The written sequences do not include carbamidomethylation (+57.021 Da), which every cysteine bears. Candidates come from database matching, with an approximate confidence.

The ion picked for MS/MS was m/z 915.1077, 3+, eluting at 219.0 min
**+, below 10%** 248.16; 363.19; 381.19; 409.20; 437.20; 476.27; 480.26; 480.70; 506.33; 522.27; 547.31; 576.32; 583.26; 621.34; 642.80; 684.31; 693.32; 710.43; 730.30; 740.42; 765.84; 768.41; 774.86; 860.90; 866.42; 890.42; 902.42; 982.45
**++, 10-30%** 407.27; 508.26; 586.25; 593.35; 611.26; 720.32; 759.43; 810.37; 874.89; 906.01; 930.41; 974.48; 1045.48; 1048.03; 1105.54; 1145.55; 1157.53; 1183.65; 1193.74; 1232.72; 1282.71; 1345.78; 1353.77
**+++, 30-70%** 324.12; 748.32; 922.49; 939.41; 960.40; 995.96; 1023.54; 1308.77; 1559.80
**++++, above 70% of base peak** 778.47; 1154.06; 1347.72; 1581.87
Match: (-17.03)-QDPLPDFGGHHPDPNLTYAEELVAK
Conf.: 90%
Calculated mass: 2742.2926 Da | Explained intensity: 35% | Bond coverage: 10 of 24 | Source protein: phosphoglucomutase (alpha-D-glucose-1,6-bisphosphate-dependent) (BN1205_033350, A0A0F7USE7) | Taxon: Toxoplasma gondii | Measured neutral mass: 2742.301 Da | Order not fixed by the main ion series: Q1-P3, G8-H11, P12-D13, P14-L16, A19-K25
Peak labels: 324.12 b3 | 437.20 b4 | 611.26 internal PDFGGH | 759.43 y7 | 860.90 b16 2+ | 902.42 b17-H2O 2+ | 922.49 y8 | 974.48 y18 2+ | 1023.54 y9 | 1048.03 y19 2+ | 1105.54 y20 2+ | 1145.55 y21-NH3 2+ | 1154.06 y21 2+ | 1347.72 y12 | 1559.80 y14

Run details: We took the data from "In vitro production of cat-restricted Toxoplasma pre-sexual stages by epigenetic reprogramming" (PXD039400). Species in the dataset: Homo sapiens and Toxoplasma gondii RH. Conditions of this sample: strain: RH AP2XII-1 mAID / AP2XI-2 mAID; material: infected human foreskin fibroblast cells; genotype: AP2XII-1 and AP2XI-2 conditional double knockdown (auxin-inducible degron); treatment: indole-3-acetic acid (AP2 depletion); time: 48 h; medium: DMEM with 10% fetal bovine serum. The enzyme used for digestion was trypsin. Acquisition instrument: Q Exactive HF.